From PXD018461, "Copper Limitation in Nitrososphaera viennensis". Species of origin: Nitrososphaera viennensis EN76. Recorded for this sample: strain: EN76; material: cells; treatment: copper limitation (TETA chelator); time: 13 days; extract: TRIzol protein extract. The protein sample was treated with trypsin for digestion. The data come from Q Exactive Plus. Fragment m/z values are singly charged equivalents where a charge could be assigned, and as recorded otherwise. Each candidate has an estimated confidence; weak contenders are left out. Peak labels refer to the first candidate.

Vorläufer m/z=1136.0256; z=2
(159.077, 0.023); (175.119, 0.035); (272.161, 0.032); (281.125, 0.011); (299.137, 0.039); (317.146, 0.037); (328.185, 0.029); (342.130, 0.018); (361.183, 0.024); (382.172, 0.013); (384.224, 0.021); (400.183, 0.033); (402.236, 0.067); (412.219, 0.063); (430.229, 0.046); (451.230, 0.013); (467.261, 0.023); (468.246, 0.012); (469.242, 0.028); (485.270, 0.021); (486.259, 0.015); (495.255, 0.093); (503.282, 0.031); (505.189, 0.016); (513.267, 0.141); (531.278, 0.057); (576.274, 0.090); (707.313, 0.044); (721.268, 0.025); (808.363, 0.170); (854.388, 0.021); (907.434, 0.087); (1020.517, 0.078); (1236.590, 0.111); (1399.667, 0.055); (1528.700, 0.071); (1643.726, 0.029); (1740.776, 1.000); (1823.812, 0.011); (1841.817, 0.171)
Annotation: b2 = 159.077 | y1 = 175.119 | internal TGL = 272.161 | b4-H2O = 299.137 | b4 = 317.146 | internal DIV = 328.185 | internal PDE = 342.130 | y3 = 361.183 | a5 = 402.236 | b5-H2O = 412.219 | b5 = 430.229 | a6 = 503.282 | b6-H2O = 513.267 | b6 = 531.278 | y5 = 576.274 | y6 = 707.313 | internal PDEYTD = 721.268 | y7 = 808.363 | b9-H2O = 854.388 | y8 = 907.434 | y9 = 1020.517 | y11 = 1236.590 | y12 = 1399.667 | y13 = 1528.700 | y14 = 1643.726 | y15 = 1740.776 | y16-H2O = 1823.812 | y16 = 1841.817
Best candidate: TGTGLTPDEYTDIVTMSQGER, secure, 99%
Mass error: -0.3 ppm
Matched intensity: 90%
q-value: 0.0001
Protein: Copper-containing nitrite reductase (NVIE_000600, A0A060HF44)
Position in protein: 287-307
Organism: Nitrososphaera viennensis
Measured neutral mass: 2270.037 Da
Stretches of unproven order: T1-G2, T3-G4, T11-D12, S17-Q18, G19-E20